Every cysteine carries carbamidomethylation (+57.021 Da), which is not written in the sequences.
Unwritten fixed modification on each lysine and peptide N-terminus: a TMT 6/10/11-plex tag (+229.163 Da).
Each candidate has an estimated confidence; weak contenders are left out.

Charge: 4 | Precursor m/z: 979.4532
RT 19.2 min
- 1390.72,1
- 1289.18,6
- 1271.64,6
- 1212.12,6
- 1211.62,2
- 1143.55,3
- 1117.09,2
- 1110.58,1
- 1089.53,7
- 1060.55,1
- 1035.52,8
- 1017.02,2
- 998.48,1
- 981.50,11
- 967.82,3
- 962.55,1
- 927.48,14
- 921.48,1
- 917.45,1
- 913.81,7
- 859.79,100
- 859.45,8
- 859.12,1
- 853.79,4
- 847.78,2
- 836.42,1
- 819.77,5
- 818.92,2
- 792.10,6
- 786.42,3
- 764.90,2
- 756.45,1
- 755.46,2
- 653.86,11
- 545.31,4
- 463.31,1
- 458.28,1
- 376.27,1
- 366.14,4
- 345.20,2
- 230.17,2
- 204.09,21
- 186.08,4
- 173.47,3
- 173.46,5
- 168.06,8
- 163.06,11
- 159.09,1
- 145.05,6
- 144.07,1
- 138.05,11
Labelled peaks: 376.27 y1 +K, 463.31 y2 +S, 345.20 b1 +D, 458.28 b2 +L, 545.31 b3 +S, 1271.64 b9, 764.90 b11 2+ +TR, 138.05 ox HexNAc fragment, 144.07 ox HexNAc fragment, 168.06 ox HexNAc-2H2O, 186.08 ox HexNAc-H2O, 204.09 ox HexNAc, 366.14 ox HexHexNAc, 792.10 Y0 3+, 859.79 Y1 3+, 927.48 Y2 3+, 981.50 Y3 3+, 1035.52 Y4 3+, 1089.53 Y5 3+, 1289.18 Y1 2+, 1390.72 Y2 2+, 159.09 immonium W, 230.17 cleaved tag
Putative peptide: DLSPIWSQDTRPTN(HexNAc2Hex7)ASK (90%)
Modifications: an N-glycan of composition HexNAc2Hex7 on N14
Formula: C156[13C]8H266N28[15N]2O78
Calculated monoisotopic mass: 3913.7979 Da
Matched intensity: 70%
Cleavages seen: 7 of 16
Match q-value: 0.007
Protein match: Tyrosinase copper-binding domain-containing protein (CTHT_0047000, G0S9S6)
Neutral mass: 3913.784 Da
Order not fixed by the main ion series: P4-D9, T10-R11, P12-A15

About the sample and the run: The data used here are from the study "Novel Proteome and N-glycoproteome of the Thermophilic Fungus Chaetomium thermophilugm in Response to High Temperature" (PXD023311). Sample organism: Thermochaetoides thermophila. Sample conditions: strain: CGMCC 3.17990; material: mycelium; medium: CCM medium; time: 3 days growth; temperature: 30, 50 and 55 °C mixed in one TMT set; fraction: 9. The proteins had been digested by trypsin. How were the spectra acquired? On Q Exactive Plus, using HCD.